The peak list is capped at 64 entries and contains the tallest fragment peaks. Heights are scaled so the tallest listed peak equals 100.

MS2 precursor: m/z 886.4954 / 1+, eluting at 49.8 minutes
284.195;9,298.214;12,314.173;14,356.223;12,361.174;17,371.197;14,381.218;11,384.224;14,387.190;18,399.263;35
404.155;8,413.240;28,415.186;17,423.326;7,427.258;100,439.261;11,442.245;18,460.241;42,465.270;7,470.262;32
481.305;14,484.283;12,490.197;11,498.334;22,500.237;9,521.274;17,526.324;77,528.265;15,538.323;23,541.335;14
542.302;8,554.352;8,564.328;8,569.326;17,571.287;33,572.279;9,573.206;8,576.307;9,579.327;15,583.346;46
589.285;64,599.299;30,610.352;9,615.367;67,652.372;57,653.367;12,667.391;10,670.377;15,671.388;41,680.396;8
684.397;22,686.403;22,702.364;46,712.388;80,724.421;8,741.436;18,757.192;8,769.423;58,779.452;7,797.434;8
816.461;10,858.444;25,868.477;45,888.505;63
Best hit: ALIEVGEGV, 0.99
Source protein: Paraneoplastic antigen-like protein 8A (PNMA8A, Q86V59)
Neutral mass: 885.488 Da
Order taken from the database: A1-L2, G8-V9
Peaks accounted for: 427.26 = b4, 712.39 = b7, 526.32 = b5, 589.29 = y6, 583.35 = b6, 702.36 = y7, 868.48 = p-H2O, 460.24 = y5, 399.26 = a4, 684.40 = a7, 498.33 = a5, 415.19 = internal-EVGE, 361.17 = y4, 298.21 = b3, 356.22 = internal-LIE, 797.43 = y8-H2O

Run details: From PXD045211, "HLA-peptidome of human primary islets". Sample: Homo sapiens. The study asks how interferon-alpha changes the HLA class I peptide repertoire presented by pancreatic beta cells, relevant to type 1 diabetes. This dataset holds the validation arm: HLA-I-bound peptides eluted from untreated primary human islet preparations from two non-diabetic donors, each injected twice. Sample details: material: pancreatic islets; clinical group: non-diabetic donor; treatment: none (untreated); extract: HLA class I-bound peptides (W6/32 immunoprecipitation). There was no protease digestion in this experiment. What were the spectra measured on? timsTOF SCP.